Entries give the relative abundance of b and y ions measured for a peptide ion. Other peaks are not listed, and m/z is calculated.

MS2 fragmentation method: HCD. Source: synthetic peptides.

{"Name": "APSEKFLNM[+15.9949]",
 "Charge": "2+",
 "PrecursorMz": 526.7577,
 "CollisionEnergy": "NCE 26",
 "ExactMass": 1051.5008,
 "m_z": [166.0532, 169.0972, 256.1292, 280.0962, 385.1718, 393.1802, 442.7128, 491.2391, 513.2667, 540.2487, 660.3351, 668.3436, 773.4192, 797.3862, 884.4182, 887.4622, 981.4710],
 "relInt": [21, 16, 3, 14, 3, 3, 3, 100, 2, 3, 2, 5, 6, 4, 23, 6, 2],
 "ann": ["y1", "b2", "b3", "y2", "b4", "y3", "y7++", "y8++", "b5", "y4", "b6", "y5", "b7", "y6", "y7", "b8", "y8"]}

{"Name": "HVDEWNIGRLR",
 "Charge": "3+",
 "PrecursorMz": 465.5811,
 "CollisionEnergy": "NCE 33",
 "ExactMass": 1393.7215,
 "m_z": [175.1190, 237.1346, 288.2030, 307.7085, 334.1454, 352.1616, 364.7299, 457.7696, 481.2041, 501.3256, 522.2909, 554.2701, 579.8044, 629.3386, 667.2834, 728.4526, 781.3264],
 "relInt": [13, 25, 3, 3, 4, 3, 3, 28, 8, 15, 50, 3, 100, 97, 3, 2, 4],
 "ann": ["y1", "b2", "y2", "y5++", "b5++", "b3", "y6++", "y7++", "b4", "y4", "y8++", "b9++", "y9++", "y10++", "b5", "y6", "b6"]}

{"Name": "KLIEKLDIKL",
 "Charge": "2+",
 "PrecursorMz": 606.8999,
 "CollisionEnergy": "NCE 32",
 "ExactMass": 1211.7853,
 "m_z": [132.1019, 242.1863, 260.1969, 355.2704, 373.2809, 420.7631, 477.3051, 484.3130, 486.3104, 488.3079, 541.3526, 542.8525, 601.3920, 612.4079, 725.4920, 729.4869, 840.5189, 858.5295, 953.6030, 971.6136, 1084.6976],
 "relInt": [6, 46, 71, 20, 40, 9, 6, 23, 6, 9, 57, 6, 9, 14, 11, 20, 100, 29, 57, 51, 23],
 "ann": ["y1", "b2", "y2", "b3", "y3", "b7++", "b8++", "b4", "y8++", "y4", "b9++", "y9++", "y5", "b5", "b6", "y6", "b7", "y7", "b8", "y8", "y9"]}